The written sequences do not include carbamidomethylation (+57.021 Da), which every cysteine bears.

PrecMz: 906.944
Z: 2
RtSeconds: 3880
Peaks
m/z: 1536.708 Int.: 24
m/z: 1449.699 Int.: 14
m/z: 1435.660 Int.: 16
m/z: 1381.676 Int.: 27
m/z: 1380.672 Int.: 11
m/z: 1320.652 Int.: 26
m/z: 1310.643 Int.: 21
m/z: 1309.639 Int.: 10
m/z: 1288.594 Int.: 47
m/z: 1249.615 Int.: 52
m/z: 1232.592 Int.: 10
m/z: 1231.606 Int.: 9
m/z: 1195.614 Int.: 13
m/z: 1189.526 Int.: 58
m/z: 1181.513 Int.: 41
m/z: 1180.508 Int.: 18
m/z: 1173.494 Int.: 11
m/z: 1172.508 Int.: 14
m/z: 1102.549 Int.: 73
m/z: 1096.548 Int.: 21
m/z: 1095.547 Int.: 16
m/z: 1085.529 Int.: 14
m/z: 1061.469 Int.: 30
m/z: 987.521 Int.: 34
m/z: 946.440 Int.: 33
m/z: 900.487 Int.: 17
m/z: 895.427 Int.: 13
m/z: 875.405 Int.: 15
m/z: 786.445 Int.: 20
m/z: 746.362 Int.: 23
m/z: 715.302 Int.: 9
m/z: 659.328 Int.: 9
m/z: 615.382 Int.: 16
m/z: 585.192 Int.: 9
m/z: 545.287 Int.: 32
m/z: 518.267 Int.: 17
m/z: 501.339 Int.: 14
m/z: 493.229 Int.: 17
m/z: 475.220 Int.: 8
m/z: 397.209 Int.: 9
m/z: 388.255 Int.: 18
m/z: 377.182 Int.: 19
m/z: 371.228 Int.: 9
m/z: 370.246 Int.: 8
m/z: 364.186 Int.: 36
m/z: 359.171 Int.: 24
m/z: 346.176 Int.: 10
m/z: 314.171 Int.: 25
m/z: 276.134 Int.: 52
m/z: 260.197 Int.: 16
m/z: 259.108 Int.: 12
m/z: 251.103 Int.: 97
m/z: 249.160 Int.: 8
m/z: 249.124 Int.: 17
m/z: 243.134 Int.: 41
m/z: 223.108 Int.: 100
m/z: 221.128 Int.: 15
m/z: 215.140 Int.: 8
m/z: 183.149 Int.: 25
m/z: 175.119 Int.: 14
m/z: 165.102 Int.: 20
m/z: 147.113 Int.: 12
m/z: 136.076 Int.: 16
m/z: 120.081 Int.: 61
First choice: SYLEAFN[Deamidated]SNGNNLQLK - firm, 98%
Formula: C79H121N21O28
Monoisotopic mass: 1811.8690 Da
Source protein: CUB and zona pellucida-like domain-containing protein 1 (CUZD1, Q86UP6)
Residues: 289-304
Protein's organism: Homo sapiens
Precursor neutral mass: 1811.873 Da
Residues the ladder does not order: S1-Y2, G10-N11
Peak annotations: 120.081 = immonium F | 136.076 = immonium Y | 147.113 = y1+ | 215.140 = internal-LE-CO | 223.108 = a2+ | 243.134 = internal-LE | 251.103 = b2+ | 260.197 = y2+ | 314.171 = internal-LEA | 346.176 = b3-H2O+ | 364.186 = b3+ | 370.246 = y3-H2O+ | 371.228 = y3-NH3+ | 388.255 = y3+ | 475.220 = b4-H2O+ | 493.229 = b4+ | 501.339 = y4+ | 615.382 = y5+ | 786.445 = y7+ | 900.487 = y8+ | 987.521 = y9+ | 1085.529 = y10-NH3+ | 1102.549 = y10+ | 1231.606 = y11-H2O+ | 1232.592 = y11-NH3+ | 1249.615 = y11+ | 1320.652 = y12+ | 1449.699 = y13+
Probable second peptide in the scan: FQTFVQDAESNPLCR (2+), giving 175.119 = y1+ | 276.134 = b2+ | 377.182 = b3+ | 545.287 = y4+ | 659.328 = y5+ | 746.362 = y6+ | 875.405 = y7+ | 946.440 = y8+ | 1061.469 = y9+ | 1189.526 = y10+ | 1288.594 = y11+ | 1435.660 = y12+ | 1536.708 = y13+

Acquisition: Species of origin: Homo sapiens. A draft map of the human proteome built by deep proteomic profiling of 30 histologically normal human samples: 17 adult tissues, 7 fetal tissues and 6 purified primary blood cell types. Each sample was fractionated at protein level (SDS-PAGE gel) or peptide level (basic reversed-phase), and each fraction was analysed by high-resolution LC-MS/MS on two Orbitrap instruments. Sample details: clinical group: histologically normal; time: adult; material: pancreas; extract: basic reversed-phase peptide fractionation; method: basic reversed-phase fractionation, LTQ Orbitrap Elite; fraction: 14. Protease for the digest: trypsin. Acquired with HCD fragmentation.